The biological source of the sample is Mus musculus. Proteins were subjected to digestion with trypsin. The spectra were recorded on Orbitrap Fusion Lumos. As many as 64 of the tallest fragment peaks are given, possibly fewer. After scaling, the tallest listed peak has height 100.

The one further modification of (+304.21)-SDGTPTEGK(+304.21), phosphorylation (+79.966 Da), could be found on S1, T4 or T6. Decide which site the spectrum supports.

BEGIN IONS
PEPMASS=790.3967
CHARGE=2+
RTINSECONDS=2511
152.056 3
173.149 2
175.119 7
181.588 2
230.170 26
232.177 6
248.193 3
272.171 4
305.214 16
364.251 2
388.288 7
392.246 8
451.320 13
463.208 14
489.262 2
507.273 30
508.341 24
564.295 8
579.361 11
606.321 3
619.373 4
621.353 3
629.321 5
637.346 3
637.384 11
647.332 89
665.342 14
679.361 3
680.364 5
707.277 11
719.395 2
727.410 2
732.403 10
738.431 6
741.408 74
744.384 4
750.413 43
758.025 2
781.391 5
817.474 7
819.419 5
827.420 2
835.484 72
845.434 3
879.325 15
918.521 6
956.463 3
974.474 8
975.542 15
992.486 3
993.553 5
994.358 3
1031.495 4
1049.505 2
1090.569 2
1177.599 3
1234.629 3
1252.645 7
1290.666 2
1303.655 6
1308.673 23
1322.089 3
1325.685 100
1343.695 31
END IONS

With the modification on T4 there is a fit to y4 at 738.431 and y5 at 835.484; with it on T6 there is not. b1 at 392.246, b2 at 507.273 and b3 at 564.295 can be matched with the modification on T4, but not with it on S1. Localized to T4: (+304.21)-SDGT(+79.97)PTEGK(+304.21).

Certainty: 0.99
Peaks accounted for: intact tag = 305.214, a1 = 364.251, b1 = 392.246, y1 = 451.320, b2-18 = 489.262, b2 = 507.273, y2 = 508.341, b3 = 564.295, y3-18 = 619.373, y3 = 637.384, b4-98 = 647.332, y4 = 738.431, prec-98^2 = 741.408, b5-98 = 744.384, prec-18^2 = 781.391, y5-18 = 817.474, y5 = 835.484, b6-98 = 845.434, y6-98 = 918.521, b7-98 = 974.474, y7-98 = 975.542, b8-98 = 1031.495, y8-98 = 1090.569